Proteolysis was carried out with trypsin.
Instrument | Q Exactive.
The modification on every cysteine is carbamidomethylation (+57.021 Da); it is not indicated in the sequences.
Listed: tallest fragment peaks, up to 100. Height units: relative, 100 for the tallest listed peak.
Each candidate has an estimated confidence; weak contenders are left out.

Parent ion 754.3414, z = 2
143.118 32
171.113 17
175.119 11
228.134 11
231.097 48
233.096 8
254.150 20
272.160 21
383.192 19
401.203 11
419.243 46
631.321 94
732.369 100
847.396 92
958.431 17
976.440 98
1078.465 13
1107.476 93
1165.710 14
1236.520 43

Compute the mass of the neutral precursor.
(m/z − 1.00728) × 2 = 1506.668 Da.

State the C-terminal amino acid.
R, that is, arginine.

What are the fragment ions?
175.119: y1; 419.243: y3; 631.321: y5; 732.369: y6; 847.396: y7; 976.440: y8; 1107.476: y9; 1236.520: y10; 171.113: b2; 272.160: b3; 401.203: b4; 958.431: y8-H2O; 254.150: b3-H2O; 383.192: b4-H2O; 143.118: a2; 231.097: TE internal

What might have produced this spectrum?
GLTEMEDTPDMLR
Confidence: 99%

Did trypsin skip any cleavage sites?
Missed sites: 0.

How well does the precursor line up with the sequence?
Error in ppm: -0.8 (calculated m/z 754.3420).